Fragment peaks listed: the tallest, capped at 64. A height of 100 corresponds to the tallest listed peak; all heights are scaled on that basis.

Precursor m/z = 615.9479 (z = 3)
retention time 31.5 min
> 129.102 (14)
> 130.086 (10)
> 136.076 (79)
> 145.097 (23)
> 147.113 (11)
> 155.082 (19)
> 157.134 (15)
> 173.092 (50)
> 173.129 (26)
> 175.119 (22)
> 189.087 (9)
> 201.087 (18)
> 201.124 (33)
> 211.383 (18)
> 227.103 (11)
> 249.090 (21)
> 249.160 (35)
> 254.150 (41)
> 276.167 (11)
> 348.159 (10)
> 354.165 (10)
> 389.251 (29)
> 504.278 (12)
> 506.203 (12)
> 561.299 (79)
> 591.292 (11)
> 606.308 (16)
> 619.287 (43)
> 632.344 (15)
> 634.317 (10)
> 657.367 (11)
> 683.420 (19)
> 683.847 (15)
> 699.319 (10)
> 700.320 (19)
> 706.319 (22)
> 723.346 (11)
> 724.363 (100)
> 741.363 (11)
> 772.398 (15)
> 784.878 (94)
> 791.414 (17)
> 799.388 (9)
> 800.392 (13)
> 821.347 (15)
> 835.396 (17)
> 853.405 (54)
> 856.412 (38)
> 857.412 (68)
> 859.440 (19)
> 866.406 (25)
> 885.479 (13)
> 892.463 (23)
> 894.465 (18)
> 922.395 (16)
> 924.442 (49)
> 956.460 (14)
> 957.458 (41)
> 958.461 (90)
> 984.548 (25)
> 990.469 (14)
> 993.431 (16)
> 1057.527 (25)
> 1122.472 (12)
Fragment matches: 175.119 (y1 +R) | 276.167 (y2 +T) | 389.251 (y3 +L) | 504.278 (y4 +D) | 561.299 (y5 +G) | 724.363 (y6 +Y) | 853.405 (y7 +E) | 924.442 (y8 +A) | 506.203 (b4) | 619.287 (b5 +I) | 706.319 (b6 +S) | 821.347 (b7 +N[Deamidated]) | 922.395 (b8 +T) | 993.431 (b9 +A) | 1122.472 (b10 +E) | 835.396 (y7-H2O) | 591.292 (a5) | 136.076 (imm. Y)
Match: M[Oxidation]RDSISN[Deamidated]TAEYGDLTR
How sure: confident
Competing matches: none close
Modified residues: oxidation on M1 and deamidation on N7
Molecular formula: C74H120N22O31S
Monoisotopic mass: 1844.8211 Da
Precursor error: +0.4 ppm
Matched intensity: 36%
Bonds covered: 12 of 15
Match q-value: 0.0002
Source protein: Ketol-acid reductoisomerase (NADP(+)) (ilvC, P29107)
Position in protein: 247-262
Order not fixed by the main ion series: M1-S4

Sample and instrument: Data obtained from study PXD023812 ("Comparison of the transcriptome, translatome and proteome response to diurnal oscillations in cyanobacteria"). The sample material stems from Synechocystis sp. PCC 6803 substr. GT-I. The proteins underwent trypsin digestion. Acquisition details: instrument Q Exactive HF, fragmentation HCD.